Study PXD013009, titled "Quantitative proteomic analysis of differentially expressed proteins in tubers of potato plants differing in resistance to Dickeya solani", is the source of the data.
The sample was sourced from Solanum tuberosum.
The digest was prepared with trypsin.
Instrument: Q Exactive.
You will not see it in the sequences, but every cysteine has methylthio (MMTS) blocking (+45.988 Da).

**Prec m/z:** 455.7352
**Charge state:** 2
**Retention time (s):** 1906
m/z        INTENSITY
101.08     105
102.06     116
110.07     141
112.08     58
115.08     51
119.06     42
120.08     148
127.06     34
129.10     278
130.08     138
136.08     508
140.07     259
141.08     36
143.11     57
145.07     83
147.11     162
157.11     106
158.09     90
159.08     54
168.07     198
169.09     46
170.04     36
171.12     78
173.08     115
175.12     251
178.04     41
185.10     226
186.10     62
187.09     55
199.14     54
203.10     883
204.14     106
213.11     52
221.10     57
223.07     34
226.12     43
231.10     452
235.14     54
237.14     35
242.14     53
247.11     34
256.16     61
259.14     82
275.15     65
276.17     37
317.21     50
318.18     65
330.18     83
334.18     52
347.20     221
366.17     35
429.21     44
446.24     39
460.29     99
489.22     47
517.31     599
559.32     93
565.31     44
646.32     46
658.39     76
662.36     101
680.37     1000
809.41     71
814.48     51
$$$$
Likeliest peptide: TEYGIATR [confident, 99%]
PTMs: none; Molecular formula: C39H63N11O14; Monoisotopic mass: 909.4556 Da; Precursor mass error: +0.3 ppm; Share of listed intensity explained: 53%; Bonds covered: 7 of 7; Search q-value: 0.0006; From protein: 3-hydroxyisobutyryl-CoA hydrolase (KY290_032685, A0ABQ7UEI5); Residues: 320-327; Residues whose order the peaks leave open: none
Peak identities:
136.08: Imm-Y
175.12: y1
203.10: a2
231.10: b2
259.14: y2-NH3
276.17: y2
330.18: y3-NH3
334.18: int. YGI
347.20: y3
366.17: a3
460.29: y4
517.31: y5
662.36: y6-H2O
680.37: y6
809.41: y7